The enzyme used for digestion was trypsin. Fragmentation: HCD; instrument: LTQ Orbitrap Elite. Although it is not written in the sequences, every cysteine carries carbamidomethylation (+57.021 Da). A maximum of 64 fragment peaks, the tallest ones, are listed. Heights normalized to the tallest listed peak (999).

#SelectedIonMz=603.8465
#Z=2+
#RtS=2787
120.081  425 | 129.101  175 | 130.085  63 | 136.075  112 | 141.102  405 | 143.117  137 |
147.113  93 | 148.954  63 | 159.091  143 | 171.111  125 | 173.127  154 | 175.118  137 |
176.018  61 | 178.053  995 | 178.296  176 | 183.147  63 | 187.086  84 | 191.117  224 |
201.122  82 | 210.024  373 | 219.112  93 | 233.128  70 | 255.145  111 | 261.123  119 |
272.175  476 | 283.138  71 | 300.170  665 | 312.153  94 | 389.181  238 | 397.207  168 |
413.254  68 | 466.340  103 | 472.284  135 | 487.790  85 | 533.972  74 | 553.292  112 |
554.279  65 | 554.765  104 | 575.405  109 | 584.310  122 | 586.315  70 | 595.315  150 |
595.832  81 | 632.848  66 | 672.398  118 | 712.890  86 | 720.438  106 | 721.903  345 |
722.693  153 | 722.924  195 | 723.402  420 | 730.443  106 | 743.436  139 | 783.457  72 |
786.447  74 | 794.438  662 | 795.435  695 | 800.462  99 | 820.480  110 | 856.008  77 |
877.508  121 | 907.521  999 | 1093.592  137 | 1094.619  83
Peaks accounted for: 147.113: y1 +K; 397.207: y3 +YS; 553.292: y5 +GV; 723.402: y7 +GL; 794.438: y8 +A; 907.521: y9 +L; 1093.592: y10 +W; 300.170: b2 +IW; 413.254: b3 +L; 129.101: y1-H2O; 130.085: y1-NH3; 272.175: a2; 136.075: imm(Y); 159.091: imm(W)
Likeliest peptide: IWLAGLGVYSK (almost certain, 99%)
Mods: none | Elemental formula: C59H91N13O14 | Precursor error: -2.0 ppm | Precursor neutral mass: 1205.678 Da | Order not shown by the fragments: G5-L6, G7-V8, Y9-S10